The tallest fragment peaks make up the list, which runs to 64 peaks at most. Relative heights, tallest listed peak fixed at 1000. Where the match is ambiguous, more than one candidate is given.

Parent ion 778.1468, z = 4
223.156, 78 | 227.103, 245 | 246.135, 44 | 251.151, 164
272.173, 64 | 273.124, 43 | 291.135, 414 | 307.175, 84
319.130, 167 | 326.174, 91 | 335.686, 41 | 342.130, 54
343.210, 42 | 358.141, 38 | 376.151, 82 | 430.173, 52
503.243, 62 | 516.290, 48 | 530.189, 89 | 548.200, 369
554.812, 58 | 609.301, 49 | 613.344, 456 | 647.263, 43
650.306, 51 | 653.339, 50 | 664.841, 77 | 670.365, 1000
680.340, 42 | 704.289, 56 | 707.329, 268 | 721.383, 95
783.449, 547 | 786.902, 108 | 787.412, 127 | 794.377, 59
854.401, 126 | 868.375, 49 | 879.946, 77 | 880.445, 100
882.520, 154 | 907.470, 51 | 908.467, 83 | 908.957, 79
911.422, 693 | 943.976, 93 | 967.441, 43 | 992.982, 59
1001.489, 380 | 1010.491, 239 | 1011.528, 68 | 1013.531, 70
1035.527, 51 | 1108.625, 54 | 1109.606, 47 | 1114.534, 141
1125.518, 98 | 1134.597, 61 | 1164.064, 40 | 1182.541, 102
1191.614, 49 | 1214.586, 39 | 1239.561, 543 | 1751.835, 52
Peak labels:
516.290 → y4
613.344 → y5
307.175 → y5++
670.365 → y6
335.686 → y6++
783.449 → y7
882.520 → y8
1108.625 → y10
554.812 → y10++
251.151 → b2
609.301 → b5
680.340 → b6
794.377 → b7
907.470 → b8
1035.527 → b9
1134.597 → b10
1191.614 → b11
664.841 → b12++
721.383 → b13++
786.902 → b14++
879.946 → b15++
943.976 → b17++
1001.489 → b18++
1114.534 → b20++
1164.064 → b21++
653.339 → y6-NH3
992.982 → b18-NH3++
223.156 → a2
227.103 → internal PE
326.174 → internal PEV
342.130 → internal DPE
430.173 → internal WGAD
880.445 → b15++ iso1
Proposed sequence: HLTQEANLQVGHLMWGADPEVIGPNNIR - confident
Modifications: none | Mass error: +0.6 ppm | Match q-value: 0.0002 | Measured neutral mass: 3108.558 Da | Residues whose order the peaks leave open: H1-L2, T3-E5, G16-A17, P19-E20, N25-R28

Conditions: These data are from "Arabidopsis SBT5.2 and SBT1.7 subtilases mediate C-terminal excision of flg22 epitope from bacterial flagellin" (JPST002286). The digestion used trypsin. Spectra from Q Exactive, fragmentation method HCD.